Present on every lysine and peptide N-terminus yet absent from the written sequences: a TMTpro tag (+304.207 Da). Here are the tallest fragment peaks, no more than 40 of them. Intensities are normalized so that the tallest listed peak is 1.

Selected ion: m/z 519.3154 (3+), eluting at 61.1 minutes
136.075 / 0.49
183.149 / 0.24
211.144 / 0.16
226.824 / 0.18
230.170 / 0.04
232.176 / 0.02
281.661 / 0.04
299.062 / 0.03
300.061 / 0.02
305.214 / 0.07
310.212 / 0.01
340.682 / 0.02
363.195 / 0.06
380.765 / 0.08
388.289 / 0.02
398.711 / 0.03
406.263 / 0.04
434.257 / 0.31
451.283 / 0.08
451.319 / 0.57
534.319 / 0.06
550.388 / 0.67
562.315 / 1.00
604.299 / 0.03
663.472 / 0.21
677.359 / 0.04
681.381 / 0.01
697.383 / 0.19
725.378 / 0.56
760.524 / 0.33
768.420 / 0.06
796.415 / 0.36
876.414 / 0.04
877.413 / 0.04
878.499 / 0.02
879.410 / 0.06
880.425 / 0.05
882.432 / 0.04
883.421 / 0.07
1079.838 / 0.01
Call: EQYAPLVK, 99%
PTMs: only the fixed ones
Matched intensity: 85%
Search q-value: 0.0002
Residues whose order the peaks leave open: none
Annotation:
451.319: y1+
550.388: y2+
663.472: y3+
760.524: y4+
380.765: y4++
434.257: b1+
562.315: b2+
725.378: b3+
796.415: b4+
406.263: a1+
534.319: a2+
697.383: a3+
768.420: a4+
183.149: int PL-CO
211.144: int PL
310.212: int PLV
136.075: Y immonium
305.214: cleaved tag

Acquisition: The protein sample was treated with trypsin for digestion. What were the spectra measured on? Orbitrap Fusion Lumos.